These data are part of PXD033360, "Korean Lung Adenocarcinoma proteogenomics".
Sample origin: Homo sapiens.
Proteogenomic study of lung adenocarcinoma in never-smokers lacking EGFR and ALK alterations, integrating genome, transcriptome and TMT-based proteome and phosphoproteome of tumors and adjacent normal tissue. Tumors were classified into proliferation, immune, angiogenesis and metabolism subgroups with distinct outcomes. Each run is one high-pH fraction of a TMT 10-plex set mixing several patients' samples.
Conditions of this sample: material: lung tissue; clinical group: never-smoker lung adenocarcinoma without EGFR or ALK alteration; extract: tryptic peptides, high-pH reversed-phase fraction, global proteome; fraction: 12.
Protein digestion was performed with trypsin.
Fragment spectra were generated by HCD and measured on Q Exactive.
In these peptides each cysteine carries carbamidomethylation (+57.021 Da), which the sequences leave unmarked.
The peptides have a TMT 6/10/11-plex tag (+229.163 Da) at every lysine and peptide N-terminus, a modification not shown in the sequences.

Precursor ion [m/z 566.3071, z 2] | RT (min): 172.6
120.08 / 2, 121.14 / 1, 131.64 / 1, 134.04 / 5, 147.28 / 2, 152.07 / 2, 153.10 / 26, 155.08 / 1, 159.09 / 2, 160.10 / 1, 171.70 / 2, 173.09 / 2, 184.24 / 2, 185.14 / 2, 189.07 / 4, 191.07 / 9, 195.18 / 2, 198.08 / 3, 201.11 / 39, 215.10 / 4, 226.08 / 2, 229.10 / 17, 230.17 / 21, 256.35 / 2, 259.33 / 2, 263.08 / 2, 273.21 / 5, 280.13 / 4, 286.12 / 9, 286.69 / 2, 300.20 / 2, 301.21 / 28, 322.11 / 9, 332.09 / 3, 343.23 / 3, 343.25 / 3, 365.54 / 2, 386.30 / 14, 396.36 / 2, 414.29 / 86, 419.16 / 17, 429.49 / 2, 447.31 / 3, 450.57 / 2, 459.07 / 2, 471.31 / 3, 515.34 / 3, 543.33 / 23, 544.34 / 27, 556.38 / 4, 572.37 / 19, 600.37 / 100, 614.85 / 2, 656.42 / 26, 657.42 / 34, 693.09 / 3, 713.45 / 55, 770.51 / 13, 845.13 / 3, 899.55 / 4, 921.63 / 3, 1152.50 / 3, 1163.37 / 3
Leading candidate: ALWLPMGD - very high
Formula: C50[13C]4H83N10[15N]O13S
Precursor mass error: -0.1 ppm
Explained intensity: 64%
Bond coverage: 7 of 7
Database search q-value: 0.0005
Peak assignments: y1 = 134.04; y2 = 191.07; y3 = 322.11; y4 = 419.16; b1 = 301.21; b2 = 414.29; b3 = 600.37; b4 = 713.45; a1 = 273.21; a2 = 386.30; a3 = 572.37; int MG = 189.07; int PM-CO = 201.11; int PM = 229.10; int PMG = 286.12; immonium W = 159.09; cleaved tag = 230.17